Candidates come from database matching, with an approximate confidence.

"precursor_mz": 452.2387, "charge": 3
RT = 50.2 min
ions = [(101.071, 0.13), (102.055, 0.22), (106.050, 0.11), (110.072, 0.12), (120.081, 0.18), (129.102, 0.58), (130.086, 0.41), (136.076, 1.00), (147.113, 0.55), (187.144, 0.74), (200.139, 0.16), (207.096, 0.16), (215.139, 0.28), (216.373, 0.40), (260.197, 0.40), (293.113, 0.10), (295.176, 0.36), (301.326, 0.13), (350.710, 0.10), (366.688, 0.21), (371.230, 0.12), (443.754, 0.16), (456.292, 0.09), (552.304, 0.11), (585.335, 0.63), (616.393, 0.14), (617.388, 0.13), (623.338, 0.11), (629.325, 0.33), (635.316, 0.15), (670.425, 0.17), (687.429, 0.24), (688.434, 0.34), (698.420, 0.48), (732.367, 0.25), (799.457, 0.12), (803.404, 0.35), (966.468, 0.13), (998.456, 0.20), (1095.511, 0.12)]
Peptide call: PSRLYDAYELK
ID confidence: fairly high, 90%
Competing matches: nothing close
Monoisotopic mass: 1353.6929 Da; Measured neutral mass: 1353.694 Da
Matched peaks: 102.055 E immonium | 129.102 y1-H2O | 130.086 y1-NH3 | 136.076 Y immonium | 147.113 y1 | 260.197 y2 | 366.688 b6²⁺ | 371.230 y3-H2O | 552.304 y4 | 623.338 y5 | 629.325 y10²⁺ | 732.367 b6 | 803.404 b7 | 966.468 b8 | 1095.511 b9

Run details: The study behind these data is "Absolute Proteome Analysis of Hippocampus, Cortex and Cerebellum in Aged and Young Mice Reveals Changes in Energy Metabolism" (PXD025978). The sample was sourced from Mus musculus. Experimental condition: strain: C57BL/10J; extract: SDS lysate, MED FASP LysC and trypsin digest. The proteins had been digested by trypsin. Spectra were recorded on Q Exactive HF using HCD fragmentation.